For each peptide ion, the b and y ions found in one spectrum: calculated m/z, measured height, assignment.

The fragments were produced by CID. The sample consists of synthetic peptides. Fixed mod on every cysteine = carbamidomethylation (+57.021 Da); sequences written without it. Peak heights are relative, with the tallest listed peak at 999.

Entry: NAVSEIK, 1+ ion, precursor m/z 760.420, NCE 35
260.197; 270 y(2)
285.156; 579 b(3)
372.188; 70 b(4)
389.239; 100 y(3)
476.271; 999 y(4)
501.230; 639 b(5)
575.340; 470 y(5)
614.314; 490 b(6)
646.377; 140 y(6)

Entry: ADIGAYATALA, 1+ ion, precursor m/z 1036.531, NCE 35
591.277; 30 b(6)
662.314; 90 b(7)
763.362; 90 b(8)
834.399; 629 b(9)
850.467; 20 y(9)
947.483; 999 b(10)
965.494; 10 y(10)

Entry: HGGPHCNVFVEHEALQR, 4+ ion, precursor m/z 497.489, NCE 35
175.119; 40 y(1)
195.088; 30 b(2)
243.614; 190 b(5) 2+
252.109; 90 b(3)
303.178; 60 y(2)
323.629; 120 b(6) 2+
349.162; 60 b(4)
369.171; 20 b(10) 3+
377.204; 340 y(6) 2+
380.651; 270 b(7) 2+
416.262; 380 y(3)
430.185; 280 b(8) 2+
441.725; 80 y(7) 2+
447.902; 20 y(11) 3+
457.872; 709 b(12) 3+
486.221; 310 b(5)
487.299; 609 y(4)
491.259; 130 y(8) 2+
500.886; 30 b(13) 3+
503.719; 100 b(9) 2+
524.565; 230 b(14) 3+
546.932; 40 y(13) 3+
553.253; 250 b(10) 2+
562.260; 40 b(15) 3+
564.793; 310 y(9) 2+
579.283; 60 y(14) 3+
598.290; 130 y(15) 3+
604.946; 50 b(16) 3+
614.328; 230 y(10) 2+
616.341; 500 y(5)
617.775; 999 b(11) 2+
646.251; 30 b(6)
671.349; 290 y(11) 2+
686.304; 40 b(12) 2+
751.364; 430 y(12) 2+
753.400; 100 y(6)
786.344; 10 b(14) 2+
819.894; 10 y(13) 2+
842.886; 20 b(15) 2+
859.363; 30 b(8)
882.443; 70 y(7)
981.511; 20 y(8)
1006.431; 10 b(9)
1128.580; 20 y(9)